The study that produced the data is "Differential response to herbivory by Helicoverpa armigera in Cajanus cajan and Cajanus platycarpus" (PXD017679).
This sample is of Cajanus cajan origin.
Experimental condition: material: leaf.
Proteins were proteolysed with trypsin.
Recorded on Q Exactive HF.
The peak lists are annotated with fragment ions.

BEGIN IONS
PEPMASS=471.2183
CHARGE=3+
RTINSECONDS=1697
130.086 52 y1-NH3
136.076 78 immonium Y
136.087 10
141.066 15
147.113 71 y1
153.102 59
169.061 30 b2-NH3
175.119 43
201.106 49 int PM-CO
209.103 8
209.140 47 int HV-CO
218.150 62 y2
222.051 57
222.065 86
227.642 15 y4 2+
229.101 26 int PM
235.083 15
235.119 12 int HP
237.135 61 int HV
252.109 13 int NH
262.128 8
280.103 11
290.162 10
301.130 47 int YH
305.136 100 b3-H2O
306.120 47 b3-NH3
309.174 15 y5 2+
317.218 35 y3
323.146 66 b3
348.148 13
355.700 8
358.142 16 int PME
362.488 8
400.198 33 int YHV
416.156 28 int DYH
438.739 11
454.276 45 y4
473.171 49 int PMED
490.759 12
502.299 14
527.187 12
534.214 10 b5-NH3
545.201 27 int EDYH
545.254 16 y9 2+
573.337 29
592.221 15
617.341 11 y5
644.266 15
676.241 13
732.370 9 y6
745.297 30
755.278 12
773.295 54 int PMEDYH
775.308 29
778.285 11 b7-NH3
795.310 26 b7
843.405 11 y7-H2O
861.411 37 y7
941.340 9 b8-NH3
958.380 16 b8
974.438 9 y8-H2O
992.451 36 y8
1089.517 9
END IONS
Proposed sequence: ANHPMEDYHVAK
Probability: 0.99
Elemental formula: C61H90N18O19S | Precursor mass error: -1.4 ppm | Share of listed intensity explained: 70% | Bond coverage: 9 of 11 | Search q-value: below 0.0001 | Residues whose order the peaks leave open: A1-H3